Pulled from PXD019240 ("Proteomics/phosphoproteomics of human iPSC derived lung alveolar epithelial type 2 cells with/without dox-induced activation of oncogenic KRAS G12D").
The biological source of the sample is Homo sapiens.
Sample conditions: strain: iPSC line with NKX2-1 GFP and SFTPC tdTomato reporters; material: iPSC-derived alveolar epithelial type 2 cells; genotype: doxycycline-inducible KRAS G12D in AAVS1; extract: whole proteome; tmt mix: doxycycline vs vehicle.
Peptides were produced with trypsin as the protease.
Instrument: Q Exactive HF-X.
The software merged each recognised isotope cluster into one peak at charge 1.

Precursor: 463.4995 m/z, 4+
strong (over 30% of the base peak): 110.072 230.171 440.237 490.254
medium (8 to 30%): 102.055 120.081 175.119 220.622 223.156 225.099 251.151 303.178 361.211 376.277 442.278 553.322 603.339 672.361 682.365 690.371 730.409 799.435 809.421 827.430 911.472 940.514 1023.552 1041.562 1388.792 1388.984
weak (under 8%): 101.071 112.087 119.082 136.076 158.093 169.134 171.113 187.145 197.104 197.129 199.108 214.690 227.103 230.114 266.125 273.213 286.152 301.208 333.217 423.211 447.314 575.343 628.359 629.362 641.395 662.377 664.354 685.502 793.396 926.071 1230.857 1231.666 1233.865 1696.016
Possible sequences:
  [+229.1629]-MEISHLTQELHQR [very strong, 99%]
PTMs: a TMT 6/10/11-plex tag on the N-terminus | Formula: C76[13C]4H132N23[15N]O24S | Intensity explained: 78% | Backbone bonds with an ion: 12 of 12 | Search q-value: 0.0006 | Protein's organism: Homo sapiens
Matched peaks:
mz,ion
101.071,immonium Q
102.055,immonium E
110.072,immonium H
112.087,immonium R-NH3
158.093,y1-NH3
175.119,y1
197.104,internal SH-CO
220.622,y3^2
223.156,internal HL-CO
225.099,internal SH
230.114,internal TQ
230.171,whole tag
251.151,internal HL
266.125,internal HQ
286.152,y2-NH3
303.178,y2
333.217,a1
361.211,b1
423.211,y3-NH3
440.237,y3
490.254,b2
553.322,y4
575.343,a3
603.339,b3
662.377,a4
664.354,y5-H2O
672.361,b4-H2O
682.365,y5
690.371,b4
793.396,y6-NH3
799.435,a5
809.421,b5-H2O
827.430,b5
911.472,y7
940.514,b6
1023.552,b7-H2O
1041.562,b7